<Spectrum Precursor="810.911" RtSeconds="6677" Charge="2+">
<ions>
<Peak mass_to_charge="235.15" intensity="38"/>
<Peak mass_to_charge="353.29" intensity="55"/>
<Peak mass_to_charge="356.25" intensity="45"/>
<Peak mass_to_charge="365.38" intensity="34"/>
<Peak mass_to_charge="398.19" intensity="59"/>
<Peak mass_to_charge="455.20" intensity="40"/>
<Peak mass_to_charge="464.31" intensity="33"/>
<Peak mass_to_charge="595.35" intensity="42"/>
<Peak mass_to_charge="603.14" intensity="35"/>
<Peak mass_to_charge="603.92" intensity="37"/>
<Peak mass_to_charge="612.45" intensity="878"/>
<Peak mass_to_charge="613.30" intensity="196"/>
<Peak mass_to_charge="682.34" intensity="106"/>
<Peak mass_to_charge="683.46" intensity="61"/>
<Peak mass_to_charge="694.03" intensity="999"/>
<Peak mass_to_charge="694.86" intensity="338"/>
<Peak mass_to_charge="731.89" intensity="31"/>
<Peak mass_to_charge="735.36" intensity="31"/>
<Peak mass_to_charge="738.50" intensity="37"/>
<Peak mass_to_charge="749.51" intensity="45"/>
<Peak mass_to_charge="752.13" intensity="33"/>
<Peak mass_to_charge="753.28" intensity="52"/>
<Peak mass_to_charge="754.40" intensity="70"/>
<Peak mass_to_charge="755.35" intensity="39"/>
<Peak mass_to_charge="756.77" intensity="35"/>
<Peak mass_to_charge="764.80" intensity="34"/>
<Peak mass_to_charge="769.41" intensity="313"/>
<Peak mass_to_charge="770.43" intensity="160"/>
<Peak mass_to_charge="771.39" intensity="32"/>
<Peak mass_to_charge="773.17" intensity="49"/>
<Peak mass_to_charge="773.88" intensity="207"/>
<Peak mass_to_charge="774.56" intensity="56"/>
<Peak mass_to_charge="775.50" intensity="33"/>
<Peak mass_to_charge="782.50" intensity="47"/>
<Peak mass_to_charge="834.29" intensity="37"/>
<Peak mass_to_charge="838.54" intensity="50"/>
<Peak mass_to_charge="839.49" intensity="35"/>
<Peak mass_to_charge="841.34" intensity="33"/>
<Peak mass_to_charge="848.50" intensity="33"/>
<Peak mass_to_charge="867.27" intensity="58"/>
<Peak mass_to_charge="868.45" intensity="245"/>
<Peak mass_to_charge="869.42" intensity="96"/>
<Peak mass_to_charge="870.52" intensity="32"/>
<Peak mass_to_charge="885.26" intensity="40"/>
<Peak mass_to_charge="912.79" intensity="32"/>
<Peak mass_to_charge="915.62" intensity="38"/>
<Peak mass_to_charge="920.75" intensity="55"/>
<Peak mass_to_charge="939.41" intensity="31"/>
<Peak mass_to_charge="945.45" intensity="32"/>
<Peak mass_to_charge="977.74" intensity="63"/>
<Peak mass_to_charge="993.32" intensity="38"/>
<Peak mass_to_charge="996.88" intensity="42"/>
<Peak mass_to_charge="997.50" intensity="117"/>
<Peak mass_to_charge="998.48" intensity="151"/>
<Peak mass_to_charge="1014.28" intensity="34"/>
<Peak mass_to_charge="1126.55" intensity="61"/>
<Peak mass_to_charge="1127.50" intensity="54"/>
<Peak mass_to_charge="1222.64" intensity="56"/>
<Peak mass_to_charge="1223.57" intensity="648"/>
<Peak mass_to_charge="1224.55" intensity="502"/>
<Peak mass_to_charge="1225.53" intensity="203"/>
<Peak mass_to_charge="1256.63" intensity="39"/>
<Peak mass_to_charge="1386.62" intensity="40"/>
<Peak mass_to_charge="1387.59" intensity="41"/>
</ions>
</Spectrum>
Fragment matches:
694.03 → y(12)(2+)
612.45 → y(11)(2+)
1223.57 → y(11)
1224.55 → y(11) isotope
769.41 → y(7)
868.45 → y(8)
770.43 → y(7) isotope
998.48 → a(9)
997.50 → y(9)
682.34 → y(6)
869.42 → y(8) isotope
1126.55 → y(10)
683.46 → y(6) isotope
398.19 → b(3)
1127.50 → y(10) isotope
753.28 → b(6)
595.35 → y(5)
1387.59 → y(12) isotope
1386.62 → y(12)
1256.63 → b(11)
834.29 → b(7)-18
464.31 → y(4)
939.41 → b(8)
735.36 → b(6)-18
Top hit: SFYPEEVSSMVLTK(+4) (0.99)
Mods: a SILAC label on K14 | Formula: C73H109[2H]4N15O24S | Monoisotopic mass: 1619.8055 Da | Share of listed intensity explained: 66% | Backbone bonds with an ion: 10 of 13 | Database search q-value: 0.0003 | Species: Homo sapiens | Order not fixed by the main ion series: S1-F2, L12-K14

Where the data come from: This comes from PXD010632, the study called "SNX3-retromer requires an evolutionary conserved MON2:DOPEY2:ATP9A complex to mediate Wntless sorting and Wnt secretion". organism=Homo sapiens. Recorded for this sample: strain: RPE-1; material: cell lysate; extract: GFP nanotrap immunoprecipitation; silac channels: GFP (light), GFP-SNX3 (medium), GFP-SNX12 (heavy). Enzyme: trypsin. Fragmentation: CID; instrument: LTQ Orbitrap Velos. Fragment masses are of low resolution, good to about 0.5 m/z.